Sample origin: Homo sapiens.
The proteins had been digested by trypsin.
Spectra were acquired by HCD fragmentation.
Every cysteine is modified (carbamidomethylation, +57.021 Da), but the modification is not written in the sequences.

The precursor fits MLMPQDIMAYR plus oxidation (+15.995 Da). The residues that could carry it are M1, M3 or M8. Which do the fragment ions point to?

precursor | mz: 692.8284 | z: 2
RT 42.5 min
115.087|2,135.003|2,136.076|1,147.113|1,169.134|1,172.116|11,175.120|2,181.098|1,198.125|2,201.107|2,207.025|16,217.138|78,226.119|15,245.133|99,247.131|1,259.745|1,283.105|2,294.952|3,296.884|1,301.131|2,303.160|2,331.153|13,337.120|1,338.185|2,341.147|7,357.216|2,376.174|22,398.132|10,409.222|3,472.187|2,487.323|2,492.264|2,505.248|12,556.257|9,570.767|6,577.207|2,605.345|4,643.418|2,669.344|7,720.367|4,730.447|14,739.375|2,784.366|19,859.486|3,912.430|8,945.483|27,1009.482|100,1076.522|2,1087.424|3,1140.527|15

So it is M8: MLMPQDIM(+15.99)AYR. Agreement with y8²⁺ at 505.248, y6 at 784.366 and y8 at 1009.482 is found for M8 but not for M3. b2 at 245.133, y6 at 784.366 and y8 at 1009.482 will fit M8 but will not fit M1.

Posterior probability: 0.99
What each peak is: y8 = 1009.482 | b2 = 245.133 | a2 = 217.138 | y8-CH4SO = 945.483 | b3 = 376.174 | y6 = 784.366 | y9 = 1140.527 | int(PQ) = 226.119 | y8²⁺ = 505.248 | y4 = 556.257 | y7 = 912.430 | int(PQD) = 341.147 | y5 = 669.344 | y9²⁺ = 570.767 | y5-CH4SO = 605.345 | y3 = 409.222 | y1 = 175.120 | int(MPQD) = 472.187 | y2 = 338.185 | y9-CH4SO = 1076.522 | int(PQ-CO) = 198.125 | immonium Y = 136.076